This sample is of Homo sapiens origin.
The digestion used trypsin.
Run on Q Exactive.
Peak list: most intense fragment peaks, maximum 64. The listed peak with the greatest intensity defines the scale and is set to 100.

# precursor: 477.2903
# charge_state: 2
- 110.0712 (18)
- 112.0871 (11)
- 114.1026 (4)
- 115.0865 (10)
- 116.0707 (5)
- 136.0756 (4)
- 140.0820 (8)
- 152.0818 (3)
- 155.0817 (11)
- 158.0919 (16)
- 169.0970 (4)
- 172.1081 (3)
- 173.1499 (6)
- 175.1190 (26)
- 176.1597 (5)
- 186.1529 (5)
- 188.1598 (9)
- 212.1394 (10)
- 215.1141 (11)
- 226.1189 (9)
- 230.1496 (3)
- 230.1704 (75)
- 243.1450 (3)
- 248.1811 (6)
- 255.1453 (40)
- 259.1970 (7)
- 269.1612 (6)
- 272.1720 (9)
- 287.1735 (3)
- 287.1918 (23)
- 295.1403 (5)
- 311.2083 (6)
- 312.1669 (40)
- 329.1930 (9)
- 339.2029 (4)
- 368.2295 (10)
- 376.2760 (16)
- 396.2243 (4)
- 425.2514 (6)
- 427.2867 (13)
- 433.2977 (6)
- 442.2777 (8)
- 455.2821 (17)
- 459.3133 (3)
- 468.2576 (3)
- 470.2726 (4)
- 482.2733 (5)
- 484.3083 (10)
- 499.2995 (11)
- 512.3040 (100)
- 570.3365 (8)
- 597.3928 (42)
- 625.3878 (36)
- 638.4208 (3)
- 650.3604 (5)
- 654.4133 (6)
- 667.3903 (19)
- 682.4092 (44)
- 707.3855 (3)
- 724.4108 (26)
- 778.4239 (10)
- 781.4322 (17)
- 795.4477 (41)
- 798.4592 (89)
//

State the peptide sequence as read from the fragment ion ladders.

With a charge of 2+, the precursor at m/z 477.2903 amounts to 952.566 Da as a neutral molecule.

y series (read from the C-terminus; start 19.018, water plus a proton):
y1 175.1190: +156.1012 = R
y2 272.1720: +97.0530 = P
y3 329.1930: +57.0210 = G
y4 442.2777: +113.0847 = L/I
y5 499.2995: +57.0218 = G
y6 570.3365: +71.0370 = A
y7 667.3903: +97.0538 = P
Interval from the last y ion to the full peptide (MH+): 286.18 = G with the terminal +229.16

b series, reading in from the N-terminus, initial value a proton (1.007):
b1 287.1918: +286.1845 = G with the terminal +229.16
b3 455.2821: +168.0903 = maybe A + P; order not shown
b4 512.3040: +57.0219 = G
b5 625.3878: +113.0838 = L/I
b6 682.4092: +57.0214 = G
(MH+ - H2O) less the final b ion: 253.15 = maybe P + R; order not shown

The match is the peptide [TMT6plex]-GPAGLGPR. Its calculated mass is 952.566 Da. The ladders do not distinguish L from I.

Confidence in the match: 99%
What each peak is: 175.1190 -> y(1) | 272.1720 -> y(2) | 329.1930 -> y(3) | 442.2777 -> y(4) | 499.2995 -> y(5) | 570.3365 -> y(6) | 667.3903 -> y(7) | 287.1918 -> b(1) | 455.2821 -> b(3) | 512.3040 -> b(4) | 625.3878 -> b(5) | 682.4092 -> b(6) | 158.0919 -> y(1)-NH3 | 255.1453 -> y(2)-NH3 | 312.1669 -> y(3)-NH3 | 425.2514 -> y(4)-NH3 | 482.2733 -> y(5)-NH3 | 650.3604 -> y(7)-NH3 | 259.1970 -> a(1) | 427.2867 -> a(3) | 484.3083 -> a(4) | 597.3928 -> a(5) | 654.4133 -> a(6) | 155.0817 -> int GP | 169.0970 -> int PA | 226.1189 -> int PAG | 339.2029 -> int PAGL | 396.2243 -> int PAGLG | 112.0871 -> R-NH3 immonium | 230.1704 -> cleaved tag